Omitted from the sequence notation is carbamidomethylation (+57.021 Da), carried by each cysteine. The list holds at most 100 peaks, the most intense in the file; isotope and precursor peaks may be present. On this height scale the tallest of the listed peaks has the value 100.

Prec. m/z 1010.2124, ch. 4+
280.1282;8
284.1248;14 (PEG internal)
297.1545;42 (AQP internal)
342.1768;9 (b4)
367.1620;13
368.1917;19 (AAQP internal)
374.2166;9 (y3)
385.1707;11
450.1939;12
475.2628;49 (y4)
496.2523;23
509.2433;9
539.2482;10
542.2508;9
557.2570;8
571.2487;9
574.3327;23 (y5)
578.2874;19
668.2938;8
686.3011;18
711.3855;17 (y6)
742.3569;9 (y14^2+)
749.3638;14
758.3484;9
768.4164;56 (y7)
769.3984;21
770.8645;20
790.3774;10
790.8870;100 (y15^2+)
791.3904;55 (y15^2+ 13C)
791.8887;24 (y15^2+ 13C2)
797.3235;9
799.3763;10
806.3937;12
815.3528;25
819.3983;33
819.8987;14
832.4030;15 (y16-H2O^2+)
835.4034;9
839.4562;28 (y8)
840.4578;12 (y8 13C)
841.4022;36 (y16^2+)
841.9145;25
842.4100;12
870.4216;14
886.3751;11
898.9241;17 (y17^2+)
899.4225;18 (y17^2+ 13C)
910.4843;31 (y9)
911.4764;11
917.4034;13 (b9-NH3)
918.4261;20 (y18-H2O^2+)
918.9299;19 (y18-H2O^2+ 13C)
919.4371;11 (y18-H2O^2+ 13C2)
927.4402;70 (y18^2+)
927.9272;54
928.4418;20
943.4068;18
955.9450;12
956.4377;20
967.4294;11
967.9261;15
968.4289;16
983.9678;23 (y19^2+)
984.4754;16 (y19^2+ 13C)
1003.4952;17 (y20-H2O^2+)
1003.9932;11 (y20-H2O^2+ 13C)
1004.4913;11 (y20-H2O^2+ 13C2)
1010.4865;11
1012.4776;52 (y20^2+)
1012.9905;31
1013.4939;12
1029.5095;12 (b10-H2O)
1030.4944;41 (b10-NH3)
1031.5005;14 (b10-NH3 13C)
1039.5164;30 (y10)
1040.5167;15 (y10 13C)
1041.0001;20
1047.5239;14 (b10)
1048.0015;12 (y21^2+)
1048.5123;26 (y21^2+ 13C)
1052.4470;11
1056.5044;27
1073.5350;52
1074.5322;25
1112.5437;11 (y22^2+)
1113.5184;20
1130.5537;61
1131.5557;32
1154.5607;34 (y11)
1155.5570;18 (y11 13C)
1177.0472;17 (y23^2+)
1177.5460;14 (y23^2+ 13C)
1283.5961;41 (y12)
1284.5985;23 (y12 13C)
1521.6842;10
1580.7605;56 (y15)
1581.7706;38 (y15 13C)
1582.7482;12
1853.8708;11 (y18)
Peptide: QAAAQPHTEIPEGT[+79.9663]TAEEAGIGDTPSLEDEAAGHVTQAR via the M+2 peak
P(correct): 60%
Also possible: QAAAQPHTEIPEGTT[+79.9663]AEEAGIGDTPSLEDEAAGHVTQAR via the M+2 peak [40%]
Positional isomers that this scan does not fully resolve.
Source protein: Isoform Tau-C of Microtubule-associated protein tau (MAPT, P10636-5)
Location: 88-126
Protein's organism: Homo sapiens
Neutral mass: 4036.820 Da (M+2 peak)

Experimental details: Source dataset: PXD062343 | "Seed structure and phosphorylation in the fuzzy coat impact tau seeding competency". In terms of species, the sample is from Homo sapiens. Recorded for this sample: treatment: SAPK4 (MAPK13) kinase. Digestion: trypsin. For these measurements the instrument was Orbitrap Exploris 480 and fragmentation was done by HCD.